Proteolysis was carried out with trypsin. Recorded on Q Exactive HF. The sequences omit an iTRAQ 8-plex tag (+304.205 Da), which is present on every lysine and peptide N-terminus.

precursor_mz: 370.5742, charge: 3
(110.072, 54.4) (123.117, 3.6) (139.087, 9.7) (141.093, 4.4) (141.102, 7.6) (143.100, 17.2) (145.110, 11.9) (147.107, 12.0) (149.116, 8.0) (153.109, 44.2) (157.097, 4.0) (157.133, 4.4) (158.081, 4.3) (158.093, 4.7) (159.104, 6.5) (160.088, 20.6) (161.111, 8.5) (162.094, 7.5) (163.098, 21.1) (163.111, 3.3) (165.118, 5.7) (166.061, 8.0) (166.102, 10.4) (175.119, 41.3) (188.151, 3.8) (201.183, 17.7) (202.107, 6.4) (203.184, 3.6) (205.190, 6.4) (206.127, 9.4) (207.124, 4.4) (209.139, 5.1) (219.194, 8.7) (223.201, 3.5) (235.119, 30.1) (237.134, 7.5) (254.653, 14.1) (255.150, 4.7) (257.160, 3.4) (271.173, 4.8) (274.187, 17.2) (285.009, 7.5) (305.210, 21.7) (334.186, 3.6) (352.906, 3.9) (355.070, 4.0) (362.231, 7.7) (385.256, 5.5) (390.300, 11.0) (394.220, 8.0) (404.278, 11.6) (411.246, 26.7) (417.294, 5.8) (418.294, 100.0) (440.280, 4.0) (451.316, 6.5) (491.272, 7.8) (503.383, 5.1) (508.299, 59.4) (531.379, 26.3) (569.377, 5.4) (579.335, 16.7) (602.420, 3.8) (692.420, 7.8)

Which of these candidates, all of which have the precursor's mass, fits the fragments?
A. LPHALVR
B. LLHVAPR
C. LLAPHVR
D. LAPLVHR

LLAPHVR (C). In terms of matched b and y ions, the counts are 5 for A, 5 for B, 11 for C and 5 for D.

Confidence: very high, 99%
Fragment ions:
b1	418.294
y4	508.299
immonium H	110.072
y1	175.119
internal PH	235.119
y3	411.246
b2	531.379
whole tag	305.210
y2	274.187
y5	579.335
y4++	254.653
a1	390.300
y3++	206.127
y3-NH3	394.220
y6	692.420
y4-NH3	491.272
internal HV	237.134
a2	503.383
internal HV-CO	209.139
y1-NH3	158.093
internal PH-CO	207.124
b3	602.420
internal PHV	334.186
y2-NH3	257.160